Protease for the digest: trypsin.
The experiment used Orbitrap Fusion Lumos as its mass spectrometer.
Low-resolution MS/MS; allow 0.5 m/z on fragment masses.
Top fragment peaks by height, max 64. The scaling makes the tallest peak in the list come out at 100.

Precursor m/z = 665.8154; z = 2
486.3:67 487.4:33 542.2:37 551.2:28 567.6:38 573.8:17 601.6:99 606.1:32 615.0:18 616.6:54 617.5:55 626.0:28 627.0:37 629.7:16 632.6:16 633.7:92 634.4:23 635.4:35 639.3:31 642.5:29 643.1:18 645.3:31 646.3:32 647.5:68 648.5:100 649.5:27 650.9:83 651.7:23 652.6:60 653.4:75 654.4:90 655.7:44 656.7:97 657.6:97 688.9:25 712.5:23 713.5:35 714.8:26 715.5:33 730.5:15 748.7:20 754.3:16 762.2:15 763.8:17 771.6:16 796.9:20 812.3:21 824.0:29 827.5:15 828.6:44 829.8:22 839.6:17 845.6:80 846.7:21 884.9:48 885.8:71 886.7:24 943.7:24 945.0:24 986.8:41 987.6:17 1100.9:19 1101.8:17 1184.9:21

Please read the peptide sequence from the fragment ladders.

Precursor at m/z 665.8154 and 2+, hence neutral mass 1329.616 Da.

y series, read from the C-terminus, beginning at water plus a proton (19.018):
y ion 601.6: +582.6 = an unresolved gap
y ion 771.6: +170.0 = a gap, perhaps A + V, or G + L/I
y ion 828.6: +57.0 = G
y ion 885.8: +57.2 = G
y ion 986.8: +101.0 = T
y ion 1100.9: +114.1 = N
Remainder from the last y ion to MH+: 229.7 = a gap, perhaps D + D, or E + T, or M + V

b ladder, starting at 1.007 for a proton, read from the N-terminus:
b ion 617.5: +616.5 = an unresolved gap
b ion 730.5: +113.0 = L/I
b ion 845.6: +115.1 = D
b ion 1184.9: +339.3 = an unresolved gap
Gap between the last b ion and the whole peptide (MH+, less water): 127.7 = K/Q

The complement of y 771.6 lies 57.5 from b 617.5: G

So far the sequence reads <229.7>NTGGGLD<339.3>(K/Q), with masses in place of the unread parts. Leu and Ile weigh the same, so both are written L.

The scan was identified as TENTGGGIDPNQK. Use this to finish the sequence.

The gap of 229.7 is TE, calculated 230.090.
The gap of 339.3 is PNQ, calculated 339.154.
Peptide mass: 1329.616 Da (calculated).

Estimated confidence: 0.99
Fragment matches:
- y5, 601.6
- b9, 845.6
- y9, 885.8
- y4 or b5-NH3, 486.3
- b7, 617.5
- y8, 828.6
- y10, 986.8
- y11++, 551.2
- y9 isotope, 886.7
- b8-H2O, 712.5
- y8 isotope, 829.8
- b9 isotope, 846.7
- b12, 1184.9
- y11, 1100.9
- y11 isotope, 1101.8
- y10 isotope, 987.6
- y7, 771.6
- b8, 730.5
- b9-H2O, 827.5